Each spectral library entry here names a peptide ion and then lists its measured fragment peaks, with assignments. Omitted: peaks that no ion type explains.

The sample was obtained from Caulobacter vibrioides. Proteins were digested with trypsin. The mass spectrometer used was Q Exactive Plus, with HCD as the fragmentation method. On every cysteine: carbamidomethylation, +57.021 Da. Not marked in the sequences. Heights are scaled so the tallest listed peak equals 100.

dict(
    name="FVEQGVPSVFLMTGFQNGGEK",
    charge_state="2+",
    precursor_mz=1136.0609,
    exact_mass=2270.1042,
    x=[219.1495,229.1183,240.0982,247.1440,258.1086,266.1499,284.1603,285.1561,297.1192,315.1292,357.1768,376.1858,390.1974,414.1991,431.2276,504.2439,533.2723,543.2572,544.2423,561.2659,632.3431,643.3092,660.3377,779.3659,806.4016,836.3876,937.4417,1068.4768,1328.6371,1427.7097,1593.7798,1594.7523,1611.7827,1710.8356,1767.8607],
    height=[16,7,9,13,6,2,2,9,11,7,2,7,2,8,2,8,3,7,3,19,10,2,9,2,2,15,15,14,14,5,6,12,100,2,5],
    assignment=["a2","VE internal","EQ-H2O internal","b2","EQ internal","VPS-H2O internal","VPS internal","QGV internal","EQG-H2O internal","EQG internal","VEQ internal","b3","y4","VEQG internal","PSVF internal","b4","a5","b5-H2O","b5-NH3","b5","a6","b6-NH3","b6","y7","y15++","y8","y9","y10","y12","y13","y15-H2O","y15-NH3","y15","y16","b16"]
)
Estimated confidence: firm

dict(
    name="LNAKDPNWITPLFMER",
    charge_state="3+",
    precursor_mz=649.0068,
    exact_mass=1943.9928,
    x=[159.0917,175.1184,183.1492,211.1439,228.1345,396.7072,398.1815,542.2930,582.2703,695.3510,753.3916,792.4075,893.4565,939.4651],
    height=[93,25,10,12,14,15,9,11,30,11,42,100,78,38],
    assignment=["W immonium","y1","PL-CO internal","PL internal","b2","y6++","PNW internal","b5","y4","y5","b7","y6","y7","b8"]
)
Estimated confidence: firm

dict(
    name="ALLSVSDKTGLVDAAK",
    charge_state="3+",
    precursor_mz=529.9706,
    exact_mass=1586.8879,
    x=[129.1023,130.0865,147.1127,157.1335,159.1128,169.0970,185.1285,187.1071,201.1234,218.1500,244.1308,272.1613,289.1862,298.2094,404.2141,503.2824,509.2820,552.7995,602.3300,616.3605,636.8438,645.8483,673.3905,702.3884,774.4282,902.5288,1104.5875],
    height=[66,19,35,100,25,3,57,21,21,10,4,3,17,3,9,9,4,22,12,3,3,33,16,25,23,5,14],
    assignment=["y1-H2O","y1-NH3","y1","a2","SV-CO internal","SV-H2O internal","b2","SV internal","y2-NH3","y2","DK internal","y3-NH3","y3","b3","y4","y5","y10++","y11++","y12++","y6","y13-H2O++","y13++","y7","y14++","y8","y9","y11"]
)
Estimated confidence: firm

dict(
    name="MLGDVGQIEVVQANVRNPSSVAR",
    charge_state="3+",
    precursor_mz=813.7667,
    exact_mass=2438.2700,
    x=[175.1188,186.0874,217.1369,245.1322,272.1247,285.1568,286.1384,302.1534,417.1788,488.2530,516.2490,585.8191,649.8453,650.3516,699.3819,748.9208,804.9301,869.9823,925.4972,934.0108,953.9996,962.5211,1012.0563,1069.5679,1089.5640,1098.0808,1153.6040],
    height=[8,3,66,21,5,5,15,4,23,9,5,3,3,4,15,20,3,49,3,16,15,100,33,11,8,67,3],
    assignment=["y1","GQ internal","a2","b2","GDV internal","VGQ internal","LGD internal","b3","b4","a5","b5","y11++","y12++","y12++ 13C","y13++","y14++","y15-NH3++","y16++","y17-NH3++","y17++","y18-NH3++","y18++","y19++","y20++","y21-NH3++","y21++","y11-NH3"]
)
Estimated confidence: firm